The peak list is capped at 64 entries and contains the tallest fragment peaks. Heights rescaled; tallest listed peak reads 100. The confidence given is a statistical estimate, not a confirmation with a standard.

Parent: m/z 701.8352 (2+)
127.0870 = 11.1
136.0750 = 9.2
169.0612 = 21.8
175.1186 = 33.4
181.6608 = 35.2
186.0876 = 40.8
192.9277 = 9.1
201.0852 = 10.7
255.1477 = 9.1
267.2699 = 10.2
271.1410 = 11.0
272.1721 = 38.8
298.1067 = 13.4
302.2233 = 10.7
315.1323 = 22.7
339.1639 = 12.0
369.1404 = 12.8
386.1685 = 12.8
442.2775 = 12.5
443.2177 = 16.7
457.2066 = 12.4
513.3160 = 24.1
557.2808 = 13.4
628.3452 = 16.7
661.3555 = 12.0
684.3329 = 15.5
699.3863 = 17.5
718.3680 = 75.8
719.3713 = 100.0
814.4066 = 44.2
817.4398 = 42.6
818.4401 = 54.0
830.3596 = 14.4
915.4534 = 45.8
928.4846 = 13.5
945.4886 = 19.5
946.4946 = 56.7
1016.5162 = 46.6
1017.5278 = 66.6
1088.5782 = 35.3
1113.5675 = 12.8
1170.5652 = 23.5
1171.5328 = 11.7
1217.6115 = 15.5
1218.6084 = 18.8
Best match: MTGPTTDADAAVPR
ID confidence: 99%
Molecular formula: C57H95N17O22S; Monoisotopic mass: 1401.6558 Da; Error: +0.0 ppm; Organism: Mycobacterium tuberculosis; Neutral mass: 1401.656 Da
Matched peaks:
127.0870 = 11.1 unknown
136.0750 = 9.2 unknown
169.0612 = 21.8 unknown
175.1186 = 33.4 y1+
181.6608 = 35.2 unknown
186.0876 = 40.8 unknown
192.9277 = 9.1 unknown
201.0852 = 10.7 unknown
255.1477 = 9.1 y2-NH3+
267.2699 = 10.2 unknown
271.1410 = 11.0 unknown
272.1721 = 38.8 y2+
298.1067 = 13.4 unknown
302.2233 = 10.7 unknown
315.1323 = 22.7 unknown
339.1639 = 12.0 unknown
369.1404 = 12.8 unknown
386.1685 = 12.8 unknown
442.2775 = 12.5 y4+
443.2177 = 16.7 unknown
457.2066 = 12.4 unknown
513.3160 = 24.1 y5+
557.2808 = 13.4 y11++
628.3452 = 16.7 y6+
661.3555 = 12.0 unknown
684.3329 = 15.5 unknown
699.3863 = 17.5 y7+
718.3680 = 75.8 unknown
719.3713 = 100.0 unknown
814.4066 = 44.2 y8+
817.4398 = 42.6 unknown
818.4401 = 54.0 unknown
830.3596 = 14.4 unknown
915.4534 = 45.8 y9+
928.4846 = 13.5 unknown
945.4886 = 19.5 unknown
946.4946 = 56.7 unknown
1016.5162 = 46.6 y10+
1017.5278 = 66.6 unknown
1088.5782 = 35.3 unknown
1113.5675 = 12.8 y11+
1170.5652 = 23.5 y12+
1171.5328 = 11.7 unknown
1217.6115 = 15.5 unknown
1218.6084 = 18.8 unknown
Probably co-isolated: GQEAAQVGAAAC[+57.0215]LR, charge 2, m/z 701.35; its peaks: b2+ 186.0876, b3+ 315.1323, b4+ 386.1685, b5+ 457.2066, b7+ 684.3329, y7+ 718.3680, y8+ 817.4398, y9+ 945.4886

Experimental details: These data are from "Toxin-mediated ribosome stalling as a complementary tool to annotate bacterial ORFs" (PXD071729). The sample was taken from Mycobacterium tuberculosis H37Rv. Peptides were generated by digestion with trypsin. Instrument used: Orbitrap Eclipse.